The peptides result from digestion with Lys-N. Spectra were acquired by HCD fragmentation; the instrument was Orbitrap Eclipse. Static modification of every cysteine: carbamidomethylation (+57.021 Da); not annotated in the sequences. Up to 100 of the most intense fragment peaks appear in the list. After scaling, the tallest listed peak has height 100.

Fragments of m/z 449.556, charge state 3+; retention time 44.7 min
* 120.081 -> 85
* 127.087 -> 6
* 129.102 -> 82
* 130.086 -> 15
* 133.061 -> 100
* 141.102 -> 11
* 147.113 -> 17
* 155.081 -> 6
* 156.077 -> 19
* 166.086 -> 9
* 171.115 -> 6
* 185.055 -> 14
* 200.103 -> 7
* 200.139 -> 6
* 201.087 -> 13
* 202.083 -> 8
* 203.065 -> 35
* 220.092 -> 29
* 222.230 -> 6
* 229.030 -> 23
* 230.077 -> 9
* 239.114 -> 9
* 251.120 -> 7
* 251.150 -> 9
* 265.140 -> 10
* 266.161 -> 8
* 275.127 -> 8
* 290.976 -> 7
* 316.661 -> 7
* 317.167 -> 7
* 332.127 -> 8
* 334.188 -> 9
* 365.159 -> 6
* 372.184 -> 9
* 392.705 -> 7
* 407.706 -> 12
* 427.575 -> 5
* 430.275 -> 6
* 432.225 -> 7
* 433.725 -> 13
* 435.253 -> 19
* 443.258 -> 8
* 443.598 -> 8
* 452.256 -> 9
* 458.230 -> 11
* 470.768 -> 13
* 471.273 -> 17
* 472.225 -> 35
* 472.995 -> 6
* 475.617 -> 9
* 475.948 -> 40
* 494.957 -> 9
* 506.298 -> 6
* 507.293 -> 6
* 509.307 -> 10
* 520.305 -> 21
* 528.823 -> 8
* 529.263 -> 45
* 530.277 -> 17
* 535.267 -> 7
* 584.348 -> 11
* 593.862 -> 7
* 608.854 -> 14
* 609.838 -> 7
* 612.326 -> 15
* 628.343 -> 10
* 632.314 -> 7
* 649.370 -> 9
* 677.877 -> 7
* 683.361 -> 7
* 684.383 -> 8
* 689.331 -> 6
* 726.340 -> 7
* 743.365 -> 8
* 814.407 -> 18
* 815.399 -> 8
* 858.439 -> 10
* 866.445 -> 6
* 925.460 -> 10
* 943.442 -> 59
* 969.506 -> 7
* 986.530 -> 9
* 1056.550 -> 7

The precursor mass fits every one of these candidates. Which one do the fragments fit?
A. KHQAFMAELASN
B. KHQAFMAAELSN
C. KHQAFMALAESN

KHQAFMAELASN, choice A.

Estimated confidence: high, 99%
Assignments:
mz,ion
133.061,y1+
120.081,imm(F)
943.442,b8+
203.065,y2-NH3+
472.225,b8++
220.092,y2+
814.407,b7+
612.326,b5+
407.706,b7++
372.184,b6++
332.127,int. MAE
743.365,b6+
202.083,y2-H2O+
266.161,b2+
726.340,b6-NH3+